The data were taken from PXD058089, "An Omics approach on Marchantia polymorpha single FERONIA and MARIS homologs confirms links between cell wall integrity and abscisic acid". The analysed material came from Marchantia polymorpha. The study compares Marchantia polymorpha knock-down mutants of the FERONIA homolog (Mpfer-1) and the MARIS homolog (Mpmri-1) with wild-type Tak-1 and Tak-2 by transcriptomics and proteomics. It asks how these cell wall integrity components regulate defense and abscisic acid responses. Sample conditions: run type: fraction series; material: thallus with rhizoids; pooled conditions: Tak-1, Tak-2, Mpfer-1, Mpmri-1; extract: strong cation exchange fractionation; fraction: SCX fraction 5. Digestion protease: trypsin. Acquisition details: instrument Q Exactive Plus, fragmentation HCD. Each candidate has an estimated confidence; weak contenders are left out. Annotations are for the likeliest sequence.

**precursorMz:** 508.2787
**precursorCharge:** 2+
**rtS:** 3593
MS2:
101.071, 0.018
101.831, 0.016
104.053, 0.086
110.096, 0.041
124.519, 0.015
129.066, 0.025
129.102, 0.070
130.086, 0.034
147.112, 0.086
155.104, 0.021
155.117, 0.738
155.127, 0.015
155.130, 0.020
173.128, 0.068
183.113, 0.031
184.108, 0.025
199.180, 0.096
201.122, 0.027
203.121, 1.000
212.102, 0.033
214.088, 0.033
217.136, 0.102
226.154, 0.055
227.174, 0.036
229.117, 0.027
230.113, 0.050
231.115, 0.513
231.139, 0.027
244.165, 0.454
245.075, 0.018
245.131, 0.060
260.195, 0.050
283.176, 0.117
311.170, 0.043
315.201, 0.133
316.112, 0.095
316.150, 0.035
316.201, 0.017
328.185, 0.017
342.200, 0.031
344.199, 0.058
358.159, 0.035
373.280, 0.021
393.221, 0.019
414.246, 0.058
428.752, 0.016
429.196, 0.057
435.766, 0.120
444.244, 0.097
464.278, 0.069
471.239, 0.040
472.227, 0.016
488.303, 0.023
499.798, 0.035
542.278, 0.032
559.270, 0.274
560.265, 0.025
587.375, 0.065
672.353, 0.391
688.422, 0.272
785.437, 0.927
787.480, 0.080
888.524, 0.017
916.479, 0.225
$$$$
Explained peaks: {"147.112": "y1 +K", "244.165": "y2 +P", "315.201": "y3 +A", "444.244": "y4 +E", "559.270": "y5 +D", "672.353": "y6 +I", "785.437": "y7 +L", "393.221": "y7^2", "916.479": "y8 +M", "231.115": "b2 +VM", "344.199": "b3 +L", "129.102": "y1-H2O", "130.086": "y1-NH3", "226.154": "y2-H2O", "203.121": "a2", "316.201": "a3", "199.180": "internal-LI-CO", "201.122": "internal-ID-CO", "217.136": "internal-ML-CO", "227.174": "internal-LI", "229.117": "internal-ID", "245.075": "internal-DE", "245.131": "internal-ML", "316.112": "internal-DEA", "342.200": "internal-LID", "358.159": "internal-IDE", "429.196": "internal-IDEA", "104.053": "imm(M)"}
Potential peptides: {"VMLIDEAPK": "confident, 99%"}
Modifications: none
Formula: C45H78N10O14S
Calculated mass: 1014.5420 Da
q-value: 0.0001
Organism: Marchantia polymorpha
Likely interfering peptide: AGTVTVDIIK [z=2] - b2 129.066, b3 230.113, y2 260.195, y3 373.280, y4 488.303, y5 587.375, y6 688.422